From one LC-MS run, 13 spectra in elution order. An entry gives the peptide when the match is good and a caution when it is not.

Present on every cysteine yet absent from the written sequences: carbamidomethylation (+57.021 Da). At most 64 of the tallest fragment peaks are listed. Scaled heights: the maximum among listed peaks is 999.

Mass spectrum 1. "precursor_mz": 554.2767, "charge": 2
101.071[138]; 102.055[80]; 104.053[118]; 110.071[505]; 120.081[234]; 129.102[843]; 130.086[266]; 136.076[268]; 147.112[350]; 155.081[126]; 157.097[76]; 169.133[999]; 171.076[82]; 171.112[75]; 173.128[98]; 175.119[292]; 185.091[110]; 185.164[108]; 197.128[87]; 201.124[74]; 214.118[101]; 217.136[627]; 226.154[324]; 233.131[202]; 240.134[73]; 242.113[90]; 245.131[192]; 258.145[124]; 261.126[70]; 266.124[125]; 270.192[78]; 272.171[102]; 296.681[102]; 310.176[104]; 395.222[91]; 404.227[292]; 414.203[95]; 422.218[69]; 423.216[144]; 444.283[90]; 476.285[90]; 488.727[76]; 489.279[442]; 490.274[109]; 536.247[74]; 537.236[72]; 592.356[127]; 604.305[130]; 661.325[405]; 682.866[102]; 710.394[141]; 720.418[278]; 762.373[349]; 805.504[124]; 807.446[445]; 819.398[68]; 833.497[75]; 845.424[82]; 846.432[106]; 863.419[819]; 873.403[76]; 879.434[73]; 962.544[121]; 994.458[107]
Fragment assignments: 175.119 = y(1) +R | 489.279 = y(4) +NTV | 604.305 = y(5) +N[Deamidated] | 661.325 = y(6) +G | 762.373 = y(7) +T | 863.419 = y(8) +T | 994.458 = y(9) +M | 245.131 = b(2) +LM | 488.727 = y(9)-H2O^2 | 217.136 = a(2) | 104.053 = immonium M
Interpretation: LMTTGN[Deamidated]NTVR (95%)

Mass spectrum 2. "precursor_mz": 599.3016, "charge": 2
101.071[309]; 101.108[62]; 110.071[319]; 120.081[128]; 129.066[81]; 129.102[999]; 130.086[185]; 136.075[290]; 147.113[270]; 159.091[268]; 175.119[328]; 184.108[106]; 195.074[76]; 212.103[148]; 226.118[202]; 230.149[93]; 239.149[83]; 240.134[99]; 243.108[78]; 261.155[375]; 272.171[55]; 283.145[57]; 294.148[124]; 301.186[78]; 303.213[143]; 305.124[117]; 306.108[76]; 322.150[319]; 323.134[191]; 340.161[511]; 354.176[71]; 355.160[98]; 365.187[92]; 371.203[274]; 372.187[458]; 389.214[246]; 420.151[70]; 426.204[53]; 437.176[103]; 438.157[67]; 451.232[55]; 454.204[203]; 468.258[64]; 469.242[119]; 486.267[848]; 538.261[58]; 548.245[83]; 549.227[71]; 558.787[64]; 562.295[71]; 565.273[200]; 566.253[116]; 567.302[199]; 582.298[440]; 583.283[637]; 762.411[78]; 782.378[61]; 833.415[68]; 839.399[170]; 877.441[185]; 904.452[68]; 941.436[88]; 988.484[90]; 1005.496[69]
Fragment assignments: 147.113 = y(1) +K | 294.148 = y(2) +M[Oxidation] | 365.187 = y(3) +A | 941.436 = y(8) | 372.187 = b(3) +KQN[Deamidated] | 833.415 = b(7) | 904.452 = b(8) +A | 129.102 = y(1)-H2O | 130.086 = y(1)-NH3 | 230.149 = y(2)-CH4SO | 301.186 = y(3)-CH4SO | 762.411 = y(7)-CH4SO | 877.441 = y(8)-CH4SO | 1005.496 = y(9)-CH4SO | 239.149 = b(2)-H2O | 240.134 = b(2)-NH3 | 354.176 = b(3)-H2O | 355.160 = b(3)-NH3 | 101.108 = a(1) | 567.302 = precursor-CH4SO^2 | 101.071 = immonium Q | 120.081 = immonium F
Interpretation: KQN[Deamidated]NFSLAM[Oxidation]K (80%) or KQNN[Deamidated]FSLAM[Oxidation]K (20%)
The fragments leave the site open.

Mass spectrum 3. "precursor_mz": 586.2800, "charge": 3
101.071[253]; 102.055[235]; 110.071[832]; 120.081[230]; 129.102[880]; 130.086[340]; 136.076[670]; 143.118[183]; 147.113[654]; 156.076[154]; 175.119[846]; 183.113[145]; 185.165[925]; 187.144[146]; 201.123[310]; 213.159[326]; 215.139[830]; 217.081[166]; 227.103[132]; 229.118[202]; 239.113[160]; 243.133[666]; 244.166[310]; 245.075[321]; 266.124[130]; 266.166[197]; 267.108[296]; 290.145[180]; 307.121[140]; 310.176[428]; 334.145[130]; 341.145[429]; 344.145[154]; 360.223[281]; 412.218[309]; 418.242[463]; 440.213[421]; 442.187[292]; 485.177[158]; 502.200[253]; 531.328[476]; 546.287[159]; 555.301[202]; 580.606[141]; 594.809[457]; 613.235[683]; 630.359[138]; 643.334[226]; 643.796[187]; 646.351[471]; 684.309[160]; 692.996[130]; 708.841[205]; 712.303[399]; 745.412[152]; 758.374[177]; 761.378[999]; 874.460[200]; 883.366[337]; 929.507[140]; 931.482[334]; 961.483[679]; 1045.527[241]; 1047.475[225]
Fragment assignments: 175.119 = y(1) +R | 290.145 = y(2) +D | 418.242 = y(3) +K | 531.328 = y(4) +I | 266.166 = y(4)^2 | 646.351 = y(5) +D | 761.378 = y(6) +D | 874.460 = y(7) +L | 931.482 = y(8) +G | 1045.527 = y(9) +N | 267.108 = b(2) +HE | 485.177 = b(3) +W[Dioxidation] | 613.235 = b(4) +Q | 307.121 = b(4)^2 | 712.303 = b(5) +V | 883.366 = b(7) +NG | 442.187 = b(7)^2 | 239.113 = a(2) | 684.309 = a(5) | 580.606 = precursor-NH3^3 | 344.145 = int LDD | 101.071 = immonium Q | 102.055 = immonium E | 110.071 = immonium H
Interpretation: HEW[Dioxidation]QVNGLDDIKDR (90%)

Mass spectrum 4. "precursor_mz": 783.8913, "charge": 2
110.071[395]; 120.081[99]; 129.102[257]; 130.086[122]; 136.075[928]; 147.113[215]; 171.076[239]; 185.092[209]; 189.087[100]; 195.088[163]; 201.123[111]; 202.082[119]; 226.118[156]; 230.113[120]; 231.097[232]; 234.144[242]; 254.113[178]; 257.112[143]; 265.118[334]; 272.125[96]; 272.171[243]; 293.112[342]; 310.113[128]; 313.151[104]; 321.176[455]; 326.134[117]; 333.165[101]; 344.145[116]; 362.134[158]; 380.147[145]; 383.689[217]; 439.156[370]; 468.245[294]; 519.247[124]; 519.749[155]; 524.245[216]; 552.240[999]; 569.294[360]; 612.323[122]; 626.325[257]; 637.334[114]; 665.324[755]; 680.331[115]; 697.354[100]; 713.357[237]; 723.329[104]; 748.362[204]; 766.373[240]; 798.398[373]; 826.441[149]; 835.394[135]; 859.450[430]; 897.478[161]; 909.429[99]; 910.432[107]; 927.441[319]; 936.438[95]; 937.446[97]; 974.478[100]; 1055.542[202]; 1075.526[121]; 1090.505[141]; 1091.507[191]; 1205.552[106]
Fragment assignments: 147.113 = y(1) +K | 626.325 = y(6) | 713.357 = y(7) +S | 826.441 = y(8) +L | 897.478 = y(9) +A | 1055.542 = y(11) +GT | 612.323 = y(13)^2 +PA | 257.112 = b(2) +[Formyl]-LD | 344.145 = b(3) +S | 129.102 = y(1)-H2O | 130.086 = y(1)-NH3 | 326.134 = b(3)-H2O | 723.329 = b(8)-H2O | 110.071 = immonium H
Interpretation: [Formyl]-LDSPAGTALSPSGHTK (80%)

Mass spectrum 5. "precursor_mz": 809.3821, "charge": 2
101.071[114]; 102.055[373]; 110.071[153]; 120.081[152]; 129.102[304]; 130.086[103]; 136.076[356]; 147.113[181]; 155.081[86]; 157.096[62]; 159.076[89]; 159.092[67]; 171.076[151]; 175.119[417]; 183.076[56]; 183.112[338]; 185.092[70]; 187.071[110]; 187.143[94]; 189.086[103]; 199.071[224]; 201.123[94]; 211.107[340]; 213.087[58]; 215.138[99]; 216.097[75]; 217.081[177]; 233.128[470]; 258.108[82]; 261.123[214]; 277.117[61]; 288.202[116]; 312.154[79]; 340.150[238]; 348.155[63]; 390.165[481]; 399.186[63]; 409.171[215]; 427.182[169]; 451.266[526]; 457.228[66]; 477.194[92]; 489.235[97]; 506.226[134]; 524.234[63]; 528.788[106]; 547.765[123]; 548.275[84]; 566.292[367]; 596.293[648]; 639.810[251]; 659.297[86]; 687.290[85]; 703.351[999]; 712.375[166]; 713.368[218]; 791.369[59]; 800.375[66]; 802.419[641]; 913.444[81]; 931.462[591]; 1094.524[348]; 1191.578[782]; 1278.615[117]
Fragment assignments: 175.119 = y(1) +R | 288.202 = y(2) +I | 451.266 = y(3) +Y | 566.292 = y(4) +D | 703.351 = y(5) +H | 802.419 = y(6) +V | 931.462 = y(7) +E | 1094.524 = y(8) +Y | 547.765 = y(8)^2 | 1191.578 = y(9) +P | 596.293 = y(9)^2 | 1278.615 = y(10) +S | 639.810 = y(10)^2 | 211.107 = b(2) +E[Dehydrated]V | 340.150 = b(3) +E | 427.182 = b(4) +S | 524.234 = b(5) +P | 913.444 = y(7)-H2O | 457.228 = y(7)-H2O^2 | 409.171 = b(4)-H2O | 506.226 = b(5)-H2O | 183.112 = a(2) | 312.154 = a(3) | 399.186 = a(4) | 800.375 = precursor-H2O^2 | 157.096 = int SP-CO | 185.092 = int SP | 189.086 = int ES-CO | 199.071 = int ES-H2O | 217.081 = int ES | 233.128 = int PY-CO | 261.123 = int PY | 348.155 = int SPY | 390.165 = int PYE | 477.194 = int ESPY | 489.235 = int PYEV | 102.055 = immonium E | 110.071 = immonium H | 136.076 = immonium Y
Interpretation: E[Dehydrated]VESPYEVHDYIR (55%) or EVE[Dehydrated]SPYEVHDYIR (35%)
The fragments leave the site open.

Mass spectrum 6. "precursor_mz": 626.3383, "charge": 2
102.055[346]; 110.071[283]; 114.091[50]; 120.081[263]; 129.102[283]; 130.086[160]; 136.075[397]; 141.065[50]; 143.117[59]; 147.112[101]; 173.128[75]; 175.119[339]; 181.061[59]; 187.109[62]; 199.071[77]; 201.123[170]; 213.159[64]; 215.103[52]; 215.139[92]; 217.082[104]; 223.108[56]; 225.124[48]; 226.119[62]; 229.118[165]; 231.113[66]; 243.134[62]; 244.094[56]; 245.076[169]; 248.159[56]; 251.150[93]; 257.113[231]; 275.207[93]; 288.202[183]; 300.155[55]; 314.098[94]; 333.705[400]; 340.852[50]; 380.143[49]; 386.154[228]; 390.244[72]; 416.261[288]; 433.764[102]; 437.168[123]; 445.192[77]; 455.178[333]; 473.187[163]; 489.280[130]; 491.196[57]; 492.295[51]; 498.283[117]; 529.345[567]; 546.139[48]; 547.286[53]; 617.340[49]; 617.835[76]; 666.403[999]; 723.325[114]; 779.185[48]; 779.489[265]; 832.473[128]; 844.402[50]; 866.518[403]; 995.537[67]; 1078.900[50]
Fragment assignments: 175.119 = y(1) +R | 288.202 = y(2) +L | 416.261 = y(3) +Q | 529.345 = y(4) +L | 666.403 = y(5) +H | 333.705 = y(5)^2 | 779.489 = y(6) +I | 390.244 = y(6)^2 | 866.518 = y(7) +S | 433.764 = y(7)^2 | 498.283 = y(8)^2 +E | 257.113 = b(2) +[Formyl]-ID | 386.154 = b(3) +E | 473.187 = b(4) +S | 723.325 = b(6) +IH | 489.280 = y(8)-H2O^2 | 547.286 = y(9)-NH3^2 | 455.178 = b(4)-H2O | 114.091 = a(1) | 229.118 = a(2) | 445.192 = a(4) | 173.128 = int SI-CO | 199.071 = int ES-H2O | 201.123 = int SI | 217.082 = int ES | 245.076 = int DE | 251.150 = int IH | 492.295 = int IHLQ | 102.055 = immonium E | 110.071 = immonium H
Interpretation: [Formyl]-IDESIHLQLR (90%)

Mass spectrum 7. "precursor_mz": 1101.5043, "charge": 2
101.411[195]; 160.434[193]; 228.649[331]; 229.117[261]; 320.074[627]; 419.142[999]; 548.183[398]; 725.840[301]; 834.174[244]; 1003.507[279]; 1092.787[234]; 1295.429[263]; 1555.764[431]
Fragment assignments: 1555.764 = y(14) | 320.074 = b(2) +[Formyl]-CM | 419.142 = b(3) +V | 548.183 = b(4) +E | 229.117 = int VE
Interpretation: [Formyl]-CMVEVPQELETSTGHSLEK (40%)

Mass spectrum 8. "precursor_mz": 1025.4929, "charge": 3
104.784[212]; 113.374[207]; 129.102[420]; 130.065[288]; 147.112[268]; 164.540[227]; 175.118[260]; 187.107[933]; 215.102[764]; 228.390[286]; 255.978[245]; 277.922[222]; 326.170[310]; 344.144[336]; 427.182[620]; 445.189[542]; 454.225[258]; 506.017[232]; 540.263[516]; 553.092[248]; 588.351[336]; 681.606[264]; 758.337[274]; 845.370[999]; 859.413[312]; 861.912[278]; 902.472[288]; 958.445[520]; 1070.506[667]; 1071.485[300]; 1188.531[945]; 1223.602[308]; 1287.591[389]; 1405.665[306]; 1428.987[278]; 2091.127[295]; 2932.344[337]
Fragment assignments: 147.112 = y(1) +K | 758.337 = y(6) | 845.370 = y(7) +S | 958.445 = y(8) +I | 1188.531 = y(10) +TE | 1287.591 = y(11) +V | 215.102 = b(2) +DV | 344.144 = b(3) +E | 445.189 = b(4) +T | 129.102 = y(1)-H2O | 1223.602 = y(11)-CH4SO | 1070.506 = y(18)-H2O^2 | 427.182 = b(4)-H2O | 540.263 = b(5)-H2O | 187.107 = a(2)
Interpretation: DVETLQQTIEEKDQQVTEISFSM[Oxidation]TEK via the M+2 peak (90%)

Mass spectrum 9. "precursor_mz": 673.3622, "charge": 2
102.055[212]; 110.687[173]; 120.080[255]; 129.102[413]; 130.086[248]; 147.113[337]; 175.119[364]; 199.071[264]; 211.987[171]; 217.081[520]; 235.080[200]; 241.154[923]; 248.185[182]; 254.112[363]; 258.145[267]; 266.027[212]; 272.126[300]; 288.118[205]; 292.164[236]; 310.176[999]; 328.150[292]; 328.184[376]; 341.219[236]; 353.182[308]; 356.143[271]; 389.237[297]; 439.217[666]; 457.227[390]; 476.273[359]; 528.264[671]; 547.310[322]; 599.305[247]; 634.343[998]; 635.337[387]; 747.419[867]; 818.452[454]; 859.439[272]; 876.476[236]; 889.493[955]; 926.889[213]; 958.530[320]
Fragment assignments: 147.113 = y(1) +K | 389.237 = y(3) +LE | 476.273 = y(4) +S | 547.310 = y(5) +A | 634.343 = y(6) +S | 747.419 = y(7) +I | 818.452 = y(8) +A | 889.493 = y(9) +A | 241.154 = b(2) +[Formyl]-VL | 328.184 = b(3) +S | 457.227 = b(4) +E | 528.264 = b(5) +A | 599.305 = b(6) +A | 129.102 = y(1)-H2O | 130.086 = y(1)-NH3 | 258.145 = y(2)-H2O | 310.176 = b(3)-H2O | 439.217 = b(4)-H2O | 199.071 = int SE-H2O | 217.081 = int SE | 288.118 = int SEA | 102.055 = immonium E
Interpretation: [Formyl]-VLSEAAISASLEK (90%)

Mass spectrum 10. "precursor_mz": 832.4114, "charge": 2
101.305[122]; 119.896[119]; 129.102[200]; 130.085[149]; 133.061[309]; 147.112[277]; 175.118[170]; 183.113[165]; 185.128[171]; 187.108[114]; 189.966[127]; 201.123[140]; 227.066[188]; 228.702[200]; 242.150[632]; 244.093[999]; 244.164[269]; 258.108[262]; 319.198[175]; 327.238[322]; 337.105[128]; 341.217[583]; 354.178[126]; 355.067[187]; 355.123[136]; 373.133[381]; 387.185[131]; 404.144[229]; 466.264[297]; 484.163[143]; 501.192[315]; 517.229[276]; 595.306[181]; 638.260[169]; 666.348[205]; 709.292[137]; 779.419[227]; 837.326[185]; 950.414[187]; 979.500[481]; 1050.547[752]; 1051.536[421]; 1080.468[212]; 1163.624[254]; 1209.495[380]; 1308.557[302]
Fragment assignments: 147.112 = y(1) +K | 319.198 = y(3) +TA | 466.264 = y(4) +F | 595.306 = y(5) +E | 666.348 = y(6) +A | 779.419 = y(7) +L | 979.500 = y(9) +AE | 1050.547 = y(10) +A | 1163.624 = y(11) +L | 244.093 = b(2) +N[Deamidated]Q | 373.133 = b(3) +E | 501.192 = b(4) +Q | 129.102 = y(1)-H2O | 130.085 = y(1)-NH3 | 201.123 = y(2)-NH3 | 227.066 = b(2)-NH3 | 355.123 = b(3)-H2O | 484.163 = b(4)-NH3 | 185.128 = int LA | 242.150 = int QL | 258.108 = int QE
Interpretation: N[Deamidated]QEQLAAELAEFTAK (85%) or NQ[Deamidated]EQLAAELAEFTAK (15%)
The fragments leave the site open.

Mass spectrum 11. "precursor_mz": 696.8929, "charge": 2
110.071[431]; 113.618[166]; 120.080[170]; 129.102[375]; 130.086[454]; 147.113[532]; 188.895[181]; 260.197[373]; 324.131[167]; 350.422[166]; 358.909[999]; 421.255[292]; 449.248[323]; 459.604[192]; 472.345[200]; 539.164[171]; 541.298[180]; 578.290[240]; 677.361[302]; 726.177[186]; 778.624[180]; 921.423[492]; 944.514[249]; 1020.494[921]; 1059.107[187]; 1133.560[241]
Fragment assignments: 147.113 = y(1) +K | 260.197 = y(2) +I | 472.345 = y(4) +VI | 944.514 = y(8) | 541.298 = y(9)^2 +H | 449.248 = b(4) | 578.290 = b(5) +E | 677.361 = b(6) +V | 921.423 = b(8) +ED | 1020.494 = b(9) +V | 1133.560 = b(10) +I | 129.102 = y(1)-H2O | 130.086 = y(1)-NH3 | 421.255 = a(4) | 324.131 = int GHE | 110.071 = immonium H
Interpretation: [Formyl]-LLGHEVEDVIIK (85%)

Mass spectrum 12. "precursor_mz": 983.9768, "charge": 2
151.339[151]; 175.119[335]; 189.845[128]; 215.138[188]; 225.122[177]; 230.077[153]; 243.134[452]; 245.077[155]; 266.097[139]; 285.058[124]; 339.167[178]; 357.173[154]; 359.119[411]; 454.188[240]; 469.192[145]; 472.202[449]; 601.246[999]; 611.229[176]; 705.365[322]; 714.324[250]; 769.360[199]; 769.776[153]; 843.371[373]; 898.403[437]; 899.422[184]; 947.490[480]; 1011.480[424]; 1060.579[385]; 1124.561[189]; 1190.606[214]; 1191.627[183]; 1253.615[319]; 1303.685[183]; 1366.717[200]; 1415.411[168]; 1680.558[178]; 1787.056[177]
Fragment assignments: 175.119 = y(1) +R | 769.360 = y(6) | 898.403 = y(7) +E | 1011.480 = y(8) +I | 1124.561 = y(9) +I | 1253.615 = y(10) +E | 1366.717 = y(11) +L | 243.134 = b(2) +[Formyl]-TL | 357.173 = b(3) +N | 472.202 = b(4) +D | 601.246 = b(5) +E | 714.324 = b(6) +L | 843.371 = b(7) +E | 705.365 = y(6)-CH4SO | 947.490 = y(8)-CH4SO | 1060.579 = y(9)-CH4SO | 225.122 = b(2)-H2O | 339.167 = b(3)-H2O | 454.188 = b(4)-H2O | 215.138 = a(2) | 230.077 = int ND | 245.077 = int DE | 359.119 = int NDE
Interpretation: [Formyl]-TLNDELEIIEGM[Oxidation]KFDR (90%)

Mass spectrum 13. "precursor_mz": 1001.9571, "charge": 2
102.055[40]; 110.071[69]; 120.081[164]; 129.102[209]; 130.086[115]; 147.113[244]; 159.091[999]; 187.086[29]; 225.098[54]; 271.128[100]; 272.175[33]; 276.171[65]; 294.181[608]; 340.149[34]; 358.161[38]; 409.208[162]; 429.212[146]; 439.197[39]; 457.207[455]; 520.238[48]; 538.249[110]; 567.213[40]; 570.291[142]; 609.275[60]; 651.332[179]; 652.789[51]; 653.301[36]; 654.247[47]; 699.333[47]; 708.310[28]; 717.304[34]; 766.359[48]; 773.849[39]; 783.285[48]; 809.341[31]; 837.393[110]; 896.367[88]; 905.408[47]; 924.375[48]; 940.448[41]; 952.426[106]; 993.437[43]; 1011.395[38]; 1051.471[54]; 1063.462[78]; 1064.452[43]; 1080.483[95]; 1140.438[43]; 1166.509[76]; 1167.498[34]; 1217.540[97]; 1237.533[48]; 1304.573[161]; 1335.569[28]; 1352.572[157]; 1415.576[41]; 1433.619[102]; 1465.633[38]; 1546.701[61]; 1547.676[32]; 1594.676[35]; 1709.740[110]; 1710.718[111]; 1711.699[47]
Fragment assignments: 147.113 = y(1) +K | 294.181 = y(2) +F | 409.208 = y(3) +D | 538.249 = y(4) +E | 651.332 = y(5) +I | 766.359 = y(6) +D | 837.393 = y(7) +A | 952.426 = y(8) +D | 1080.483 = y(9) +Q | 1217.540 = y(10) +H | 609.275 = y(10)^2 | 1304.573 = y(11) +S | 652.789 = y(11)^2 | 1433.619 = y(12) +E | 717.304 = y(12)^2 | 1546.701 = y(13) +L | 773.849 = y(13)^2 | 271.128 = b(2) +[Formyl]-IE | 457.207 = b(3) +W | 570.291 = b(4) +L | 699.333 = b(5) +E | 1051.471 = b(8) +SHQ | 1166.509 = b(9) +D | 1352.572 = b(11) +AD | 1709.740 = b(14) +IED | 129.102 = y(1)-H2O | 130.086 = y(1)-NH3 | 276.171 = y(2)-H2O | 520.238 = y(4)-H2O | 1063.462 = y(9)-NH3 | 708.310 = y(12)-H2O^2 | 439.197 = b(3)-H2O | 905.408 = b(7)-H2O | 429.212 = a(3) | 993.437 = precursor-NH3^2 | 225.098 = int SH | 340.149 = int DIE-H2O | 358.161 = int DIE | 102.055 = immonium E | 110.071 = immonium H | 120.081 = immonium F | 159.091 = immonium W
Interpretation: [Formyl]-IEWLESHQDADIEDFK (85%)

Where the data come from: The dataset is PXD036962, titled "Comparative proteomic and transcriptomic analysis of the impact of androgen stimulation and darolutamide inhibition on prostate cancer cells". Sample source (organism): Homo sapiens. Experimental condition: strain: VCaP; material: prostate cancer cell line. The sample was digested using trypsin. Acquisition: HCD on Q Exactive Plus.